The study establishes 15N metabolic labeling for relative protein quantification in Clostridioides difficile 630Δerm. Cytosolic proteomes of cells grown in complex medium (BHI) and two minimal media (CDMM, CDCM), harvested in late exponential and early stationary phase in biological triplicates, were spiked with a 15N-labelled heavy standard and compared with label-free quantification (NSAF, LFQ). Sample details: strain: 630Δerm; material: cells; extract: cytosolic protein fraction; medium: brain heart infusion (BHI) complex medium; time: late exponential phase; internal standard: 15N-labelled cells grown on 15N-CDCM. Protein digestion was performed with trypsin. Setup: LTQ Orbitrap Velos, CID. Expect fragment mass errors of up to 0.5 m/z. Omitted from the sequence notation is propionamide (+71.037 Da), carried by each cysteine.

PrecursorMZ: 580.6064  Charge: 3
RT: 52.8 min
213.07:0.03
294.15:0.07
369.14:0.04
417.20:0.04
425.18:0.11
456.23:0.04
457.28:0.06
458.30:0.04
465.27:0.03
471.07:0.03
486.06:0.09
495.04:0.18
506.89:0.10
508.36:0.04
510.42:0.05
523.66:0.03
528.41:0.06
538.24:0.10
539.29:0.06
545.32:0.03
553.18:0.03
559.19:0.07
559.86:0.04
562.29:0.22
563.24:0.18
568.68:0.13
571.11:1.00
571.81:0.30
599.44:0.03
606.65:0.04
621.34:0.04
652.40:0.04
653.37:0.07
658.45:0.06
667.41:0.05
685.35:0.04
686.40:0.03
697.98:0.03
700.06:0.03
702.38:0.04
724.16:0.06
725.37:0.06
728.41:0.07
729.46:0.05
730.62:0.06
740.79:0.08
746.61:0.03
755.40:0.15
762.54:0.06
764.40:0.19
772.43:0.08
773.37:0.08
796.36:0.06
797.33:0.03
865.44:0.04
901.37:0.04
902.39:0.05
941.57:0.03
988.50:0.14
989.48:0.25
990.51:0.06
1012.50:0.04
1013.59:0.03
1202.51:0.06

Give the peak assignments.
y2	294.15
y3	425.18
y7²⁺	456.23
y8²⁺	506.89
y4	538.24
y9-H2O²⁺	562.29
y9²⁺	571.11
b6	599.44
b12²⁺	658.45
y5	667.41
b7	728.41
y13-H2O²⁺	755.40
y13²⁺	764.40
y6	796.36
y8	1012.50
b11	1202.51

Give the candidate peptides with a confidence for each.
LVESVAETDEELMM[Oxidation]K, probability 0.90; LVESVAETDEELM[Oxidation]MK, probability 0.05
The peaks do not settle the modification site.

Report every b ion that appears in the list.
b6, b7, b11 and b12.

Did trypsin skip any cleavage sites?
No missed sites.

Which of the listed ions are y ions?
y2, y3, y4, y5, y6, y7, y8, y9 and y13.